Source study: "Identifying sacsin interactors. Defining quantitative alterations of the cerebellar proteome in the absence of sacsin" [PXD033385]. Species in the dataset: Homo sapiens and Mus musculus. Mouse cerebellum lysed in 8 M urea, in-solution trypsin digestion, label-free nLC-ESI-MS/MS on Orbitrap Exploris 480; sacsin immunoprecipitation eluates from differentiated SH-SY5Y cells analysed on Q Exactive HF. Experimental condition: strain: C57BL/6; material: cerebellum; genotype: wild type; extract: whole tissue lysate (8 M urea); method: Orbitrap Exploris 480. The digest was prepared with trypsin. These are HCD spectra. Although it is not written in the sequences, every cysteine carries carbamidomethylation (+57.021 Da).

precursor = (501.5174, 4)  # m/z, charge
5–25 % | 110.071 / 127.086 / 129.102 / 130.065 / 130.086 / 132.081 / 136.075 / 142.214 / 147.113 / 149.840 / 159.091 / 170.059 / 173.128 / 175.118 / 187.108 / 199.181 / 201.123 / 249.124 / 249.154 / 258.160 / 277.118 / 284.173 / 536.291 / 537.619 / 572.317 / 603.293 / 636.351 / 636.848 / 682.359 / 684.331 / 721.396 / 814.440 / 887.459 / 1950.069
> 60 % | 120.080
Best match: FEVWGLQTRVEQFVHK - fairly confident, 90%
Formula: C94H139N25O24; Calculated mass: 2002.0425 Da; Precursor error: -1.0 ppm; Matched intensity: 58%; Bond coverage: 7 of 15; Neutral mass: 2002.040 Da
Explained peaks: 120.080 is imm F, 147.113 is y1, 249.124 is a2, 110.071 is imm H, 721.396 is y12^2, 129.102 is y1-18, 277.118 is b2, 159.091 is imm W, 130.086 is y1-17, 814.440 is y13^2, 572.317 is y9^2, 636.351 is y10^2, 284.173 is y2